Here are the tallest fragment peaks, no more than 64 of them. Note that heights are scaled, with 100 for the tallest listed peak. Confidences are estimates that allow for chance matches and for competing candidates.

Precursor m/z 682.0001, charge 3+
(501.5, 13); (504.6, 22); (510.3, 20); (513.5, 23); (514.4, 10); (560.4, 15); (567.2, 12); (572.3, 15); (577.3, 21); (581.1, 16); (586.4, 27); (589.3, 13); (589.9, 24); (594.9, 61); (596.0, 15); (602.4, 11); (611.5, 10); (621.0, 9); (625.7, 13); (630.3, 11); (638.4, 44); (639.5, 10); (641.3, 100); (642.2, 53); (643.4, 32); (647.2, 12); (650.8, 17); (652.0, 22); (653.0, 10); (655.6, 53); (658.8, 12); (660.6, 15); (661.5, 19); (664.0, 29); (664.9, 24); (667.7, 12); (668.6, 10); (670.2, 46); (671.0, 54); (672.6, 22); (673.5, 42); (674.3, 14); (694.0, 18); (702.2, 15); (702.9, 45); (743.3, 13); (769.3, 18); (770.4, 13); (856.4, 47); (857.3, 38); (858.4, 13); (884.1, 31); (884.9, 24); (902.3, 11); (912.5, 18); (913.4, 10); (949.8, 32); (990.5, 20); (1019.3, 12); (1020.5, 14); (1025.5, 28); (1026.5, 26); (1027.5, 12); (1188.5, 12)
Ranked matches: {"STLVHM[Oxidation]LNLYSQPSYM[Oxidation]K": "55%", "STIVHM[Oxidation]LNLYSQPSYM[Oxidation]K": "35%"}
These differ only by I and L, which have the same mass.
Ions assigned for the first candidate: y8++ or a5 510.3 | b9++ 513.5 | b10++ 594.9 | b11++ 638.4 | y5 641.3 | y5 M+1 642.2 | b12++ 702.2 | y6 769.3 | y7 856.4 | b8 912.5 | b8 M+1 913.4 | b16++ 949.8 | y8 1019.3 | b9 1025.5 | b10 1188.5

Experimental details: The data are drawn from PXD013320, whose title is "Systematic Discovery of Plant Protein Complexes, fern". The origin of the sample is Ceratopteris richardii. Experimental condition: run type: fraction series; material: frond extract; extract: native extract, size exclusion chromatography. Proteolysis: trypsin. Data were collected on Orbitrap Fusion. The fragment scans are low resolution (about ±0.5 m/z).